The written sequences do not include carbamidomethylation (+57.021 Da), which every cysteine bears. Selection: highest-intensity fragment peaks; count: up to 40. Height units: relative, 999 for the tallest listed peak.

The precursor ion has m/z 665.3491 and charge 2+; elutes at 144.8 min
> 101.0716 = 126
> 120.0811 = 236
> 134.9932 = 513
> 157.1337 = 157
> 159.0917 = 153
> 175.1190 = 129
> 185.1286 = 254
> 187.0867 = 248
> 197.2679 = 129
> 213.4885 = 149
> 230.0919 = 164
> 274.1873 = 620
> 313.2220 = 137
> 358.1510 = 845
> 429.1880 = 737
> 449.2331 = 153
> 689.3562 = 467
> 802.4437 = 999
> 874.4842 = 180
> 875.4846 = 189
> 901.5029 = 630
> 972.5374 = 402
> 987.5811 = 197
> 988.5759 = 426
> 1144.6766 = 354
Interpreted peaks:
101.07	Imm-Q
157.13	int(LA-CO)
159.09	Imm-W
175.12	y1+
185.13	int(LA)
230.09	b1+
274.19	y2+
358.15	b2+
429.19	b3+
689.36	y6+
802.44	y7+
901.50	y8+
972.54	y9+
Best hit: (carb)-WQAVLAQTDVR
Chance of being right: 0.90
Modifications: carbamylation on the N-terminus | Calculated mass: 1328.6837 Da | Error: -0.0 ppm | Explained intensity: 66% | Bond coverage: 7 of 10 | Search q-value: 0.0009 | Protein: Plectin (PLEC, Q15149) | Protein positions: 1325-1335 | Organism: Homo sapiens | Order not fixed by the main ion series: A6-D9

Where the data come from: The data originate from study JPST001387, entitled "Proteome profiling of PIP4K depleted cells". The material is from Homo sapiens. Experimental condition: strain: U2OS; material: cells. Proteins were digested with trypsin. Instrument: Q Exactive.